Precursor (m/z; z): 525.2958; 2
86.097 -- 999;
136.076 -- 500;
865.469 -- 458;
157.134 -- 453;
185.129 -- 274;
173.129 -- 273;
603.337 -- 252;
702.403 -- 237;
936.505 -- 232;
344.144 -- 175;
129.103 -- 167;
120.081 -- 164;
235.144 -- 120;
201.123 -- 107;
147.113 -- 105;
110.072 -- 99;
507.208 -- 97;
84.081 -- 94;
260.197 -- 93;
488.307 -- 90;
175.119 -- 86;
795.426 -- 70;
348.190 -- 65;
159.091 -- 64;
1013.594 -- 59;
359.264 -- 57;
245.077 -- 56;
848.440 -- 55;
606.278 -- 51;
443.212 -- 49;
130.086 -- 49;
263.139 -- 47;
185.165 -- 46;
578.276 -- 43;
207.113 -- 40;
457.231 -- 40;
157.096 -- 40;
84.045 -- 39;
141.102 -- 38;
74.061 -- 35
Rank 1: LAYVDEVIK - very strong
Theoretical neutral mass: 1048.5805 Da
Precursor error: -3.3 ppm
Share of listed intensity explained: 80%
Cleavages seen: 8 of 8
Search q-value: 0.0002
Source protein: ABC transporter domain-containing protein (SMACR_03304, A0A8S9A3W9)
Position in protein: 1012-1020
Organism: Sordaria macrospora
Assignments: immonium E-18 = 84.05 | immonium K-17 = 84.08 | immonium L/I = 86.10 | y1-18 = 129.10 | y1-17 = 130.09 | immonium Y = 136.08 | y1 = 147.11 | a2 = 157.13 | b2 = 185.13 | internal YV-28 = 235.14 | internal DE = 245.08 | y2 = 260.20 | internal YV = 263.14 | internal VDE = 344.14 | b3 = 348.19 | y3 = 359.26 | internal VDEV = 443.21 | internal DEVI = 457.23 | y4 = 488.31 | internal YVDE = 507.21 | y5 = 603.34 | y6 = 702.40 | y7-17 = 848.44 | y7 = 865.47 | y8 = 936.51

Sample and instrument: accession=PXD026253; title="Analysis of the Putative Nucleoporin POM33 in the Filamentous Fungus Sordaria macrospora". Sample organism: Sordaria macrospora. Digestion was done with trypsin. Spectra from Q Exactive HF. Where isotope peaks gave a fragment's charge, it was converted to its singly charged m/z.